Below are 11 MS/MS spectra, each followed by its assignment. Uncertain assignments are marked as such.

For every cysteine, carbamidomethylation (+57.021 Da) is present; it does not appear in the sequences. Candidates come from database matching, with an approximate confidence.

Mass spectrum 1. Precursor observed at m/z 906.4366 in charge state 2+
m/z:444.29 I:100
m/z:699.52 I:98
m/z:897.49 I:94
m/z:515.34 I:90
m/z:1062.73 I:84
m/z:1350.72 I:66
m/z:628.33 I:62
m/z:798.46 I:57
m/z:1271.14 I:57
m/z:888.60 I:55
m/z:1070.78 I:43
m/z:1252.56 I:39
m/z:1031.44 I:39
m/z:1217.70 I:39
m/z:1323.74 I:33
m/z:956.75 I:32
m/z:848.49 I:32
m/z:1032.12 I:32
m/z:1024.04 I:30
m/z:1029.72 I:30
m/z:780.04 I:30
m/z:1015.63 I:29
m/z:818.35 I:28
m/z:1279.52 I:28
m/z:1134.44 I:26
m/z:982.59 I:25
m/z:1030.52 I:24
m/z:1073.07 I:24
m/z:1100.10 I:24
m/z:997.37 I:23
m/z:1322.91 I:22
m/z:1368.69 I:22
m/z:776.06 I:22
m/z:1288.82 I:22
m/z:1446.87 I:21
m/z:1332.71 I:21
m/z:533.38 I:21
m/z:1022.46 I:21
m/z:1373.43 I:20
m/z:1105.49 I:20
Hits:
- T(+79.97)PSSAAFNGTVALAPATR: 85%
- TPS(+79.97)SAAFNGTVALAPATR: 10%
Precursor mass error: -1.6 ppm
Annotated peaks (best match): {"444.29": "y(4)", "515.34": "y(5)", "628.33": "y(6)", "699.52": "y(7)", "798.46": "y(8)", "897.49": "p-H2O(2+)", "956.75": "y(10)", "997.37": "b(10)-NH3", "1015.63": "b(11)-H3PO4", "1070.78": "y(11)", "1217.70": "y(12)", "1279.52": "b(13)-H2O", "1288.82": "y(13)", "1350.72": "b(14)-H2O", "1368.69": "b(14)", "1446.87": "y(15)"}

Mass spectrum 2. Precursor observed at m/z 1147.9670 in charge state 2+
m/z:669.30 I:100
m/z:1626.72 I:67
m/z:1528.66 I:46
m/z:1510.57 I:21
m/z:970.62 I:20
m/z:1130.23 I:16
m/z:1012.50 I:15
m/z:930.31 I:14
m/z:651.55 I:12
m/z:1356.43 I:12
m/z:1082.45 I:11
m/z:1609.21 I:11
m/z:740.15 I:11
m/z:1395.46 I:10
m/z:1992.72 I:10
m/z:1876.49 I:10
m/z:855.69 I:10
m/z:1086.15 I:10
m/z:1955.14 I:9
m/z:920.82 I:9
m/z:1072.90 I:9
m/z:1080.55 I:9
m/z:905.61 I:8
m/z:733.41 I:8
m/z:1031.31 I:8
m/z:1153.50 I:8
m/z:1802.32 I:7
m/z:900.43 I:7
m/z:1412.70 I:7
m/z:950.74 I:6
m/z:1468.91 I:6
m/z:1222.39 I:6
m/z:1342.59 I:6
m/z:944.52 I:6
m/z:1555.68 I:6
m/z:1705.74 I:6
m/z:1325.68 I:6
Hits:
- LQVVEESDS(+79.97)EEDDAPPGDQR: 90%
Precursor mass error: -1.3 ppm
Annotated peaks: {"669.30": "y(6)", "740.15": "y(7)", "900.43": "b(8)", "970.62": "y(9)", "1082.45": "y(10)-NH3 or y(19)-H2O(2+)", "1325.68": "b(11)", "1342.59": "b(12)-H3PO4", "1395.46": "y(12)", "1510.57": "y(13)", "1528.66": "b(14)-H3PO4", "1555.68": "b(13)", "1626.72": "b(14)", "1705.74": "b(15)-H2O", "1992.72": "b(18)"}

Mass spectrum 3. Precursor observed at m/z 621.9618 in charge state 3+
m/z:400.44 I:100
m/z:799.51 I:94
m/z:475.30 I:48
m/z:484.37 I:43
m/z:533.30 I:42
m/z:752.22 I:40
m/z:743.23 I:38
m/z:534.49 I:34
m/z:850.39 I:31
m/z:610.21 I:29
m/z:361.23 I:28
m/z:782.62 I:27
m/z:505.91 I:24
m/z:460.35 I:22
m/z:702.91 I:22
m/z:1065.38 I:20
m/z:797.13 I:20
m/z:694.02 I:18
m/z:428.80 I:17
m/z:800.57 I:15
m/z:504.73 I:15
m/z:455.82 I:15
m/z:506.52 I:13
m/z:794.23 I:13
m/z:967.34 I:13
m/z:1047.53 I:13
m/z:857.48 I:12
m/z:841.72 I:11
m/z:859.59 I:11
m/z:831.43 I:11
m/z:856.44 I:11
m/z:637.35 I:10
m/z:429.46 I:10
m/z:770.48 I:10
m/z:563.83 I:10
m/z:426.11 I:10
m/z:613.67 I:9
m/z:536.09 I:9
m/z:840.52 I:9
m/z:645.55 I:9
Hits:
- ALGS(+79.97)DTGDGPGGPELVTIK: 60%
- ALGSDT(+79.97)GDGPGGPELVTIK: 40%
Annotated peaks (best match): {"361.23": "y(3)", "400.44": "y(7)(2+)", "426.11": "b(5)-H3PO4", "428.80": "y(8)(2+)", "455.82": "b(11)-H3PO4(2+)", "460.35": "y(4)", "484.37": "b(12)-H3PO4(2+)", "504.73": "b(11)(2+)", "505.91": "y(10)(2+)", "533.30": "b(12)(2+)", "637.35": "b(14)-H2O(2+)", "694.02": "b(15)-H2O(2+)", "702.91": "b(15)(2+)", "743.23": "b(16)-H2O(2+)", "752.22": "b(16)(2+)", "797.13": "b(8)", "799.51": "y(7)", "800.57": "y(7) M+1", "831.43": "y(17)-H2O(2+)", "840.52": "y(17)(2+)", "850.39": "b(18)-H2O(2+)", "856.44": "y(8)", "859.59": "b(18)(2+)", "1065.38": "b(12)"}

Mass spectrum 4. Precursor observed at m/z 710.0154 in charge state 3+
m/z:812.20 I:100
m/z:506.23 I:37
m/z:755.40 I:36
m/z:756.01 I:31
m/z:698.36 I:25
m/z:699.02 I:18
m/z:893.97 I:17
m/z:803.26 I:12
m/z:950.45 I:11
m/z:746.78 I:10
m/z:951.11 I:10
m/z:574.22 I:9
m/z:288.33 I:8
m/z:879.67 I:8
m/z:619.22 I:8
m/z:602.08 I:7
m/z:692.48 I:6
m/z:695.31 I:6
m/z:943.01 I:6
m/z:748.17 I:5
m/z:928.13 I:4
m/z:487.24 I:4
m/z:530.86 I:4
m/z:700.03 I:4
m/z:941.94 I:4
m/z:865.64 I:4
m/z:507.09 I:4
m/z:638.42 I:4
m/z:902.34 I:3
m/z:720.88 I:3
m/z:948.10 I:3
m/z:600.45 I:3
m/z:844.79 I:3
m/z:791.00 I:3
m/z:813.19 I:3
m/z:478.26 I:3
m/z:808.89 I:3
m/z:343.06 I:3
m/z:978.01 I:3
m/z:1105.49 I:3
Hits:
- (+42.01)-GENYLNSPISLIS(+79.97)KSDIR: 30%
- (+42.01)-GENYLNS(+79.97)PISLISKSDIR: 25%
- (+42.01)-GENYLNSPIS(+79.97)LISKSDIR: 25%
- (+42.01)-GENYLNSPISLISKS(+79.97)DIR: 10%
Annotated peaks (best match): {"288.33": "y(2)", "343.06": "b(3)", "478.26": "a(4)", "506.23": "b(4)", "507.09": "b(4) M+1", "600.45": "y(5)-H2O", "619.22": "b(5)", "698.36": "y(12)(2+)", "755.40": "y(13)(2+)", "803.26": "b(7)-NH3 or y(14)-H2O(2+)", "812.20": "y(14)(2+)", "844.79": "y(15)-H3PO4(2+)", "950.45": "y(16)(2+)"}

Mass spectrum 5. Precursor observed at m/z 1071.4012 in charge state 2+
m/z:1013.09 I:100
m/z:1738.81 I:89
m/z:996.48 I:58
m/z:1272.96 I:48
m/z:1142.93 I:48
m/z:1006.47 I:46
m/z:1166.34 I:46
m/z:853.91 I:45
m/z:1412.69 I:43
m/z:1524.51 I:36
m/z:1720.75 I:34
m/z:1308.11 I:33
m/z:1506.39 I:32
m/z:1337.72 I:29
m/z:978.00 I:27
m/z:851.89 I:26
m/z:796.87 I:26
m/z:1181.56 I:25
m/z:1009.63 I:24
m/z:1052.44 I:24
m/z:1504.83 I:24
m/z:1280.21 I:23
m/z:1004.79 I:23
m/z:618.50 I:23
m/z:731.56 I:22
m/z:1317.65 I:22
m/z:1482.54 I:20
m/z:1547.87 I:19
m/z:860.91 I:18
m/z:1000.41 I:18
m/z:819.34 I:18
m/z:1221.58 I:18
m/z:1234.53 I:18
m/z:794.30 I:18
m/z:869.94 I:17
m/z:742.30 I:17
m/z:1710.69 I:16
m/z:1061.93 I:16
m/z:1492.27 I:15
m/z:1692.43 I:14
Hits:
- NT(+79.97)PNS(+79.97)M(+15.99)SSADDDITIASNL: 30%
- NT(+79.97)PNSM(+15.99)SS(+79.97)ADDDITIASNL: 20%
- NT(+79.97)PNSM(+15.99)S(+79.97)SADDDITIASNL: 15%
- NTPNS(+79.97)M(+15.99)SS(+79.97)ADDDITIASNL: 10%
- something unlisted: 25%
Annotated peaks (best match): {"618.50": "y(6)", "731.56": "y(7)", "1181.56": "b(10)", "1234.53": "y(12)", "1524.51": "b(13)", "1710.69": "a(15)", "1720.75": "b(15)-H2O", "1738.81": "b(15)"}

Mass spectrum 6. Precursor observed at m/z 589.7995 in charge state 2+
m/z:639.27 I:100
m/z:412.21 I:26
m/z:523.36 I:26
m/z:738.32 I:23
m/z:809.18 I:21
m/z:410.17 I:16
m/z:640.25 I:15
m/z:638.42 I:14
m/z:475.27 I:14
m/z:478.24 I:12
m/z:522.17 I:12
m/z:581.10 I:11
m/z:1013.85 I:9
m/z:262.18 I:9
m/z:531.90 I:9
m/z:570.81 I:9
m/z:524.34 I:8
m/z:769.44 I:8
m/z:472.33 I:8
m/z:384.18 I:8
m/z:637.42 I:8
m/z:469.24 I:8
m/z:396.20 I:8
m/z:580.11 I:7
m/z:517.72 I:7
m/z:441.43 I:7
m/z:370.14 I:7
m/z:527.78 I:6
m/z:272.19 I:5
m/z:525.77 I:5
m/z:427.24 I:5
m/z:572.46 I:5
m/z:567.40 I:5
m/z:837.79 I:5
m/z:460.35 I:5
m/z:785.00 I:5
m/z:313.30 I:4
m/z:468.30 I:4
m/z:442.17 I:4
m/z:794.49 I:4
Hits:
- AGLQAVPS(+79.97)LSR: 60%
- AGLQAVPSLS(+79.97)R: 35%
Annotated peaks (best match): {"262.18": "y(2)", "370.14": "b(4)", "396.20": "y(7)-H2O(2+)", "469.24": "y(8)(2+)", "523.36": "b(6)-NH3", "524.34": "b(6)-NH3 M+1", "525.77": "y(9)(2+)", "581.10": "p-H2O(2+)", "637.42": "b(7)", "639.27": "y(5)", "640.25": "y(5) M+1", "738.32": "y(6)"}

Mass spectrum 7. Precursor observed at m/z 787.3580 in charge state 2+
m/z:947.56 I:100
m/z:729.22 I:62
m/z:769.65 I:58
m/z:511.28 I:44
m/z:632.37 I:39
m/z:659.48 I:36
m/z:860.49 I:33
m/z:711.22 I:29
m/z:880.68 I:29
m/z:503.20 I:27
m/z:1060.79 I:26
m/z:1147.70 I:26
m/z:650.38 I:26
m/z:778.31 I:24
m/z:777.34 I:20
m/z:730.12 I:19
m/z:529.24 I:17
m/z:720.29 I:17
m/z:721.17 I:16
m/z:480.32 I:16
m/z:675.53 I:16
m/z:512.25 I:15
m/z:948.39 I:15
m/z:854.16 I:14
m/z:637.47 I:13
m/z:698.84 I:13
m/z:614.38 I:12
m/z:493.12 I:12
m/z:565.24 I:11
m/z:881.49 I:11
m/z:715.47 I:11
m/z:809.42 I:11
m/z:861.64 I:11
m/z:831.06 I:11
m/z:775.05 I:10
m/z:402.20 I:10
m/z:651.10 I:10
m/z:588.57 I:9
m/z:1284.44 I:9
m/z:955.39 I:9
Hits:
- ASS(+79.97)TSLSLDETNLR: 40%
- AS(+79.97)STSLSLDETNLR: 25%
- ASSTS(+79.97)LSLDETNLR: 20%
- ASST(+79.97)SLSLDETNLR: 15%
Annotated peaks (best match): {"402.20": "y(3)", "503.20": "y(4)", "529.24": "b(6)-H3PO4", "614.38": "y(5)-H2O", "632.37": "y(5)", "659.48": "y(12)-H3PO4(2+)", "778.31": "p-H2O(2+)", "809.42": "b(8)-H2O", "860.49": "y(7)", "861.64": "y(7) M+1", "947.56": "y(8)", "948.39": "y(8) M+1", "1147.70": "y(10)"}

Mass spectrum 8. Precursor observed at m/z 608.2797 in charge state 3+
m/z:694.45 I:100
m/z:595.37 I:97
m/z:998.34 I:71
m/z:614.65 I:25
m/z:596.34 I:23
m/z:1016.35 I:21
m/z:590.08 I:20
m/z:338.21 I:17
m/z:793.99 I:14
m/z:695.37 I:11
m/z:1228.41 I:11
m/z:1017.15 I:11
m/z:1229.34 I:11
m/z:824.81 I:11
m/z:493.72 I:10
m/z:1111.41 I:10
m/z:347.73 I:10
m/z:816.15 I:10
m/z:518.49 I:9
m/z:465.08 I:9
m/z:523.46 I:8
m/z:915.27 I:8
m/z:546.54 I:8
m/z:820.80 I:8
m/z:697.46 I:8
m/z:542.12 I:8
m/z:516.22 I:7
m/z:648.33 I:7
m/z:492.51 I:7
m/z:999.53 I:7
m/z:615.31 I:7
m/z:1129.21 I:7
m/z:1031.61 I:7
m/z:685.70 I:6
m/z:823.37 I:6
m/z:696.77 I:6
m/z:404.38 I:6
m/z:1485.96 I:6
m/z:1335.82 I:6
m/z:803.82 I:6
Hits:
- AFAT(+79.97)TDLDTLVEQYR: 50%
- AFATT(+79.97)DLDTLVEQYR: 40%
Annotated peaks (best match): {"338.21": "y(2)", "347.73": "y(5)(2+)", "404.38": "y(6)(2+)", "516.22": "b(10)-H3PO4(2+)", "595.37": "y(4)", "596.34": "y(4) M+1", "614.65": "b(11)(2+)", "694.45": "y(5)", "695.37": "y(5) M+1", "793.99": "y(13)-H2O(2+)", "816.15": "b(14)-H2O(2+)", "824.81": "b(14)(2+)", "915.27": "b(8)", "998.34": "b(9)-H2O", "999.53": "b(9)-H2O M+1", "1016.35": "b(9)", "1017.15": "b(9) M+1", "1031.61": "b(10)-H3PO4", "1111.41": "b(10)-H2O", "1228.41": "b(11)"}

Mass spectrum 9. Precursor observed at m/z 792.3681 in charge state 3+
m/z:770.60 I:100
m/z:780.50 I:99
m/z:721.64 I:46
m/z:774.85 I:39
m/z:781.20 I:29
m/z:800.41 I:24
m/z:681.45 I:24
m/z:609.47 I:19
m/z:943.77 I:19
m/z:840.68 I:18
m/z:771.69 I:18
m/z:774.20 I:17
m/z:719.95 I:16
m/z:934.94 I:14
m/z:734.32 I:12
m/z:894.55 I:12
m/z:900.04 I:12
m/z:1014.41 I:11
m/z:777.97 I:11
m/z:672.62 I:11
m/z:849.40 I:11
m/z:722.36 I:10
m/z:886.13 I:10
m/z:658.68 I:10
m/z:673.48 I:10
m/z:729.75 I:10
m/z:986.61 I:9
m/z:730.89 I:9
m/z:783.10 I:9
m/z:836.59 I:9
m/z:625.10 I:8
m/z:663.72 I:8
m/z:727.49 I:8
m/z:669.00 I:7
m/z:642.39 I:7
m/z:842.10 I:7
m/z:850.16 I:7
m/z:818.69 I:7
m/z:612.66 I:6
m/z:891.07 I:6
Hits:
- LSSTTSTGTPPPPSRGSS(+79.97)VIAS(+79.97)K: 25%
- LSSTTSTGTPPPPSRGS(+79.97)SVIAS(+79.97)K: 25%
- LSSTTSTGTPPPPSRGS(+79.97)S(+79.97)VIASK: 15%
- LSSTTSTGTPPPPS(+79.97)RGSSVIAS(+79.97)K: 10%
- something unlisted: 25%
Annotated peaks (best match): {"625.10": "y(11)(2+)", "721.64": "y(13)(2+) or y(14)-H3PO4(2+)", "734.32": "b(15)(2+)", "770.60": "y(14)(2+)", "836.59": "b(9)", "849.40": "y(16)(2+)", "900.04": "y(17)(2+)", "943.77": "y(18)(2+)"}

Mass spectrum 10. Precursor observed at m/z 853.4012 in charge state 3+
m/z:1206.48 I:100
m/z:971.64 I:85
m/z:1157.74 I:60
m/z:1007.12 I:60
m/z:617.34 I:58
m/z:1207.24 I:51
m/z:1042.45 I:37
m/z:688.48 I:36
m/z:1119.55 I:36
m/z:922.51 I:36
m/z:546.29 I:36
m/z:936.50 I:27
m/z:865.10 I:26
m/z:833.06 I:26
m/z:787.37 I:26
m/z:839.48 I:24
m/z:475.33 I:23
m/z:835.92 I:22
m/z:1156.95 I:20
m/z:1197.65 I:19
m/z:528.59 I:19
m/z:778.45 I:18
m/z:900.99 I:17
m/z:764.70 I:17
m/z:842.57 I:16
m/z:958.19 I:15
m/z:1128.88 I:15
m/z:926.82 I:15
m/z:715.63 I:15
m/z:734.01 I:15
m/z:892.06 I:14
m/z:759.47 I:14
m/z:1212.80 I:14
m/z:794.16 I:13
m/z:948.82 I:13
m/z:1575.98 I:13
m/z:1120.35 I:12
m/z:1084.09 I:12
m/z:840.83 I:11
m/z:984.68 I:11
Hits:
- IGAPVGS(+79.97)TGSLGQLGS(+79.97)DAAAAAATAGVK: 40%
- IGAPVGSTGS(+79.97)LGQLGS(+79.97)DAAAAAATAGVK: 15%
- IGAPVGS(+79.97)TGS(+79.97)LGQLGSDAAAAAATAGVK: 15%
- IGAPVGST(+79.97)GSLGQLGS(+79.97)DAAAAAATAGVK: 15%
- something unlisted: 15%
Annotated peaks (best match): {"475.33": "y(5)", "546.29": "y(6)", "617.34": "y(7)", "688.48": "y(8) or b(15)(2+)", "759.47": "y(9)", "865.10": "b(18)(2+)", "922.51": "b(11)-H3PO4 or b(21)-H3PO4(2+)", "926.82": "b(20)-H2O(2+)", "948.82": "y(21)(2+)", "958.19": "b(22)-H3PO4(2+)", "971.64": "b(21)(2+)", "1007.12": "b(22)(2+)", "1042.45": "b(23)(2+)", "1084.09": "b(24)-H2O(2+)", "1119.55": "b(25)-H2O(2+)", "1128.88": "b(25)(2+)", "1156.95": "b(26)(2+)", "1197.65": "b(27)-H2O(2+)", "1206.48": "b(27)(2+)"}

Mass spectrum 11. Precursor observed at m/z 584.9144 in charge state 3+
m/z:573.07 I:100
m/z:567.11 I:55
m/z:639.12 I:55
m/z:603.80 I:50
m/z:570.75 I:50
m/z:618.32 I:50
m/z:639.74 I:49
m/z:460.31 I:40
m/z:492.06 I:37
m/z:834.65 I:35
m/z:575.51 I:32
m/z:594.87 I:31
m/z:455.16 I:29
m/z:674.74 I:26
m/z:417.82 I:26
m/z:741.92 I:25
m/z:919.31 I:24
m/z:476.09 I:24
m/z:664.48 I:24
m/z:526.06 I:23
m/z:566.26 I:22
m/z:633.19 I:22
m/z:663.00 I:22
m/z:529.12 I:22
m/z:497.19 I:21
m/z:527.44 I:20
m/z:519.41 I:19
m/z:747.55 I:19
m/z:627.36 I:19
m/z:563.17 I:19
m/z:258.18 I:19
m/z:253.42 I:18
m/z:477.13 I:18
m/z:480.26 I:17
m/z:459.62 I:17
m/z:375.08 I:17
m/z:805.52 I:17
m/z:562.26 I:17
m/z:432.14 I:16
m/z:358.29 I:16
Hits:
- GSGS(+79.97)PEPGGLSEAAAEEK: 75%
- GS(+79.97)GSPEPGGLSEAAAEEK: 15%
Annotated peaks (best match): {"258.18": "y(2)-H2O", "417.82": "y(8)(2+)", "460.31": "b(10)(2+)", "476.09": "y(4)", "497.19": "b(6)-H3PO4", "519.41": "b(12)-H3PO4(2+)", "529.12": "y(5)-H2O", "594.87": "b(13)-H2O(2+) or b(6)", "603.80": "b(13)(2+)", "618.32": "y(6)", "639.12": "b(14)(2+)", "674.74": "b(15)(2+)", "747.55": "y(7)", "919.31": "b(10)"}

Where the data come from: The study asks which phosphorylation events depend on the kinase TAR1 in Chlamydomonas reinhardtii under photoautotrophic nitrogen-deficient conditions with air containing 5% CO2. Wild type, the tar1-1 mutant and a third line (C1, probably a complemented line) were sampled at 0, 0.5 and 6 h, with four replicates each, for phosphoproteomics. Phosphopeptide-enriched digests of Chlamydomonas cells analysed by LC-MS/MS on an LTQ Orbitrap. The peptides result from digestion with trypsin. Spectra from LTQ Orbitrap. Fragments were measured at unit resolution, so match them within 0.5 m/z.